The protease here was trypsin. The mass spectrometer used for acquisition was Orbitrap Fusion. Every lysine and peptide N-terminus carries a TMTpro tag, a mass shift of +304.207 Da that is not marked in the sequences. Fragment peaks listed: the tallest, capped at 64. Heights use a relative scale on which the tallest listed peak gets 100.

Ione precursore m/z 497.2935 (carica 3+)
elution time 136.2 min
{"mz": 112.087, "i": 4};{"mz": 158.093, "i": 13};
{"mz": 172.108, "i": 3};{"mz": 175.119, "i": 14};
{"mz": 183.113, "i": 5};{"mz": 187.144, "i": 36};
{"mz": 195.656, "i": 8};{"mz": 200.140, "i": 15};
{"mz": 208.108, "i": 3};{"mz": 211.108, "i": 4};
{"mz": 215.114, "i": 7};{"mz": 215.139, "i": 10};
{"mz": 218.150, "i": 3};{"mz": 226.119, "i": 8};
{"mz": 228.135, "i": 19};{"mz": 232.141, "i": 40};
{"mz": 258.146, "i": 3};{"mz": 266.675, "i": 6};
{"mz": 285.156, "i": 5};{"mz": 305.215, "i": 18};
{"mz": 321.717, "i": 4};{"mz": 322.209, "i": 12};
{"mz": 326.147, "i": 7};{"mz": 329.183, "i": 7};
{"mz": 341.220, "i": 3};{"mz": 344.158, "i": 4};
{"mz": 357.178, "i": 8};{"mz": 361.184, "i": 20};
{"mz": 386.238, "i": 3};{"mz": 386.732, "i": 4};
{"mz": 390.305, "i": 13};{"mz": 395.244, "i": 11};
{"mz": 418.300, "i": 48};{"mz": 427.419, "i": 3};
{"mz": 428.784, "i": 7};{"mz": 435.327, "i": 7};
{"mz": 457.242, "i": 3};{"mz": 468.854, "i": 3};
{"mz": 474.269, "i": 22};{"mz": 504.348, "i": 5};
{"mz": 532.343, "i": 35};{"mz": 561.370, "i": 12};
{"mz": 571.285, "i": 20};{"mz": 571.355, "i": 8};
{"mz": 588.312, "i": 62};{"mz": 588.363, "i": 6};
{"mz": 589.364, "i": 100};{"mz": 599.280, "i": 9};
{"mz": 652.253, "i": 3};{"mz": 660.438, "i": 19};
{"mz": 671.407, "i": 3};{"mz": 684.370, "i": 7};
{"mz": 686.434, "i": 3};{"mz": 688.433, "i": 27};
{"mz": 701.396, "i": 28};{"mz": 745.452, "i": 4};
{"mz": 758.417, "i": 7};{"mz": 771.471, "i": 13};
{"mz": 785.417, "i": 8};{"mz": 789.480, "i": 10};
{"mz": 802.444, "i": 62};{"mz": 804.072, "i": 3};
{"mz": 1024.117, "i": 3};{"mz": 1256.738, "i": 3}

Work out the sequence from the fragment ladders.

The 3+ precursor ion, m/z 497.2935, has neutral mass 1488.859 Da.

y series | from C-terminus | start H2O + H+ (19.018):
y1 175.119: +156.101 = R
y2 232.141: +57.022 = G
y3 361.184: +129.043 = E
y4 474.269: +113.085 = L/I
y5 588.312: +114.043 = N
y6 701.396: +113.084 = L/I
y7 802.444: +101.048 = T
Whole peptide (MH+) minus the last y ion: 687.42 = a stretch of undetermined residues

With a proton (1.007) as the starting point, the b ladder from the N-terminus reads:
b1 418.300: +417.293 = L/I with the terminal +304.21
b2 532.343: +114.043 = N
b3 589.364: +57.021 = G
b4 688.433: +99.069 = V
b5 789.480: +101.047 = T

The sequence assigned to this spectrum is LNGVTLNLEGR, and its computed mass is 1488.858 Da. The mass differences alone cannot distinguish L from I.

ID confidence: 99%
Ion assignments:
112.087 → R-NH3 immonium
158.093 → y(1)-NH3
175.119 → y(1)
187.144 → internal TL-CO
200.140 → internal LN-CO
215.114 → y(2)-NH3
215.139 → internal TL
228.135 → internal LN
232.141 → y(2)
258.146 → internal GVT
305.215 → whole tag
329.183 → internal TLN
341.220 → internal LNL
344.158 → y(3)-NH3
357.178 → internal NLE
361.184 → y(3)
390.305 → a(1)
418.300 → b(1)
457.242 → y(4)-NH3
474.269 → y(4)
504.348 → a(2)
532.343 → b(2)
561.370 → a(3)
571.285 → y(5)-NH3
571.355 → b(3)-H2O
588.312 → y(5)
589.364 → b(3)
660.438 → a(4)
671.407 → b(4)-NH3
684.370 → y(6)-NH3
688.433 → b(4)
701.396 → y(6)
771.471 → b(5)-H2O
785.417 → y(7)-NH3
789.480 → b(5)
802.444 → y(7)